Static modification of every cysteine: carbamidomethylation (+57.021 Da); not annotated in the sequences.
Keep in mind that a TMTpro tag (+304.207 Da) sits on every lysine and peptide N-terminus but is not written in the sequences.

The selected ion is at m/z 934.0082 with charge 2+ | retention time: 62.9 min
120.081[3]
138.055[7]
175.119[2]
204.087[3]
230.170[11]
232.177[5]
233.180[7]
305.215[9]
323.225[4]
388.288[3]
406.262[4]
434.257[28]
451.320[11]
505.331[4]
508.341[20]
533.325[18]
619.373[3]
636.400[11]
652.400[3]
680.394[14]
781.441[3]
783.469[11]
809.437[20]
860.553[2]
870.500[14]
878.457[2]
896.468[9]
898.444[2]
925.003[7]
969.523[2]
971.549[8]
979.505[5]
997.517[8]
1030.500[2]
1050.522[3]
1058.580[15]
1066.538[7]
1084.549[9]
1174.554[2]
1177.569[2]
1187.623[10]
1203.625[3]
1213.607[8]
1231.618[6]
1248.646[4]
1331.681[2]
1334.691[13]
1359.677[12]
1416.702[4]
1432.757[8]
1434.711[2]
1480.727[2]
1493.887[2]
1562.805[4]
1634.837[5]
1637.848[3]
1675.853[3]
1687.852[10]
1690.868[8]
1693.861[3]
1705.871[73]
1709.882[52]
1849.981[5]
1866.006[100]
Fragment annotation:
451.320 y_1
508.341 y_2
636.400 y_3
783.469 y_4
870.500 y_5
971.549 y_6
1058.580 y_7
1187.623 y_8
1334.691 y_9
434.257 b_1
533.325 b_2
680.394 b_3
809.437 b_4
896.468 b_5
997.517 b_6
1084.549 b_7
1231.618 b_8
1359.677 b_9
1416.702 b_10
619.373 y_3-NH3
878.457 b_5-H2O
979.505 b_6-H2O
1066.538 b_7-H2O
1213.607 b_8-H2O
406.262 a_1
505.331 a_2
652.400 a_3
781.441 a_4
969.523 a_6
1203.625 a_8
1331.681 a_9
925.003 precursor-H2O++
120.081 immonium F
305.215 intact tag
Rank 1: EVFESTSFQGK
Assignment confidence: 99%
Alternatives: none found
Chemical formula: C72[13C]14H133N15[15N]4O26 | Theoretical neutral mass: 1866.0020 Da | Bond coverage: 10 of 10 | From protein: F-box protein 41 (Fbxo41, A0A0G2K9A9) | Neutral mass: 1866.002 Da | Order not fixed by the main ion series: none

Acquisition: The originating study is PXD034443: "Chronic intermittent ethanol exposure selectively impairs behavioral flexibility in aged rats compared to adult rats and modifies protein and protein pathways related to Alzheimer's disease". Material from Rattus norvegicus was analysed. Sample details: material: hippocampus; time: aged (70 weeks old at start); tmt mix: ethanol gavage and water gavage rats; fraction: 2. Enzyme used for proteolysis: trypsin. Tandem mass spectra were obtained on Q Exactive HF.